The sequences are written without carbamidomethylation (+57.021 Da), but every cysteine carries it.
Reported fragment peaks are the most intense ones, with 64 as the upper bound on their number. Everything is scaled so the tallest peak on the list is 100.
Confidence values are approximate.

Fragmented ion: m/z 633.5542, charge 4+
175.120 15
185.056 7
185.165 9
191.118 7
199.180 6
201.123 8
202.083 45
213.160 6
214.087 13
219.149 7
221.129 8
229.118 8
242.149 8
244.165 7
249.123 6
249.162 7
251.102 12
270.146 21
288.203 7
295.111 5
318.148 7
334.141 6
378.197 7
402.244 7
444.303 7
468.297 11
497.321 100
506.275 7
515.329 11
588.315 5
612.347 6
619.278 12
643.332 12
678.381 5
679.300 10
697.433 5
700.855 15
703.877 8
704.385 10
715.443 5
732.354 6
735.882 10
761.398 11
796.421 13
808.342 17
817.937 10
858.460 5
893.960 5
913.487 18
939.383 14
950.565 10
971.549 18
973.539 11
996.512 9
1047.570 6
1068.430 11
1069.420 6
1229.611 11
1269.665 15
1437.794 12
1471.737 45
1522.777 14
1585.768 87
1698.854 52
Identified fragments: y4 497.32, y4 2+ 249.16, y5 612.35, y8 913.49, y11 1229.61, b3 334.14, y16-H2O 2+ 893.96, a2 191.12
Proposed sequence: FADYETDLTFVGCVGMLDPPRK 60%
Precursor neutral mass: 2530.188 Da

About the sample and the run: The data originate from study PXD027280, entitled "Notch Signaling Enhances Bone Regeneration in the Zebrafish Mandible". The sample analysed here came from Danio rerio. Recorded for this sample: material: regenerating mandible tissue. Peptides were produced with trypsin as the protease. Measured on Q Exactive HF. Fragments with a clear isotope pattern were recalculated as singly charged ions.